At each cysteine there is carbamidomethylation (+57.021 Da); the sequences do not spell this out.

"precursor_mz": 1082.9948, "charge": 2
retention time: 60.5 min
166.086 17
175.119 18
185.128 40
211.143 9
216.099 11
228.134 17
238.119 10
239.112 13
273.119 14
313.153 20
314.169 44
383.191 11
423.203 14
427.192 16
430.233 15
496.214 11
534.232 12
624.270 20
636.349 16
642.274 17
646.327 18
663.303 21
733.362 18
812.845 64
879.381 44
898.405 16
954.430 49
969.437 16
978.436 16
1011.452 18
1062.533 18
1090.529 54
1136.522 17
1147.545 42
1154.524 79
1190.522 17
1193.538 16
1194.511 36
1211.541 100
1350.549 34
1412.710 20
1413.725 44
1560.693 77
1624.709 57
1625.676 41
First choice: HTGPGTLSM[Oxidation]ANAGPGTNGSQFF
ID confidence: 90%
Molecular formula: C92H137N27O32S
Monoisotopic mass: 2163.9644 Da
Precursor mass error: +4.9 ppm
Measured neutral mass: 2163.975 Da
Stretches of unproven order: H1-T2, G3-M9, N11-A12, P14-Q20
Peak labels:
166.086 17 y1+
175.119 18 ?
185.128 40 ?
211.143 9 ?
216.099 11 ?
228.134 17 ?
238.119 10 ?
239.112 13 b2+
273.119 14 int GTN
313.153 20 y2+
314.169 44 ?
383.191 11 ?
423.203 14 y3-H2O+
427.192 16 int PGTNG
430.233 15 ?
496.214 11 ?
534.232 12 ?
624.270 20 ?
636.349 16 ?
642.274 17 ?
646.327 18 b7-H2O+
663.303 21 ?
733.362 18 b8-H2O+
812.845 64 ?
879.381 44 ?
898.405 16 b9+
954.430 49 y9+
969.437 16 b10+
978.436 16 ?
1011.452 18 y10+
1062.533 18 ?
1090.529 54 b12-CH4SO+
1136.522 17 b12-H2O+
1147.545 42 b13-CH4SO+
1154.524 79 b12+
1190.522 17 ?
1193.538 16 b13-H2O+
1194.511 36 b13-NH3+
1211.541 100 b13+
1350.549 34 ?
1412.710 20 ?
1413.725 44 ?
1560.693 77 ?
1624.709 57 ?
1625.676 41 ?

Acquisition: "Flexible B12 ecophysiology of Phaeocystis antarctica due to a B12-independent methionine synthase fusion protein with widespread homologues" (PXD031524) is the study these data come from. Source organism: Phaeocystis antarctica. The peptides result from digestion with trypsin. The measurements were made on Q Exactive.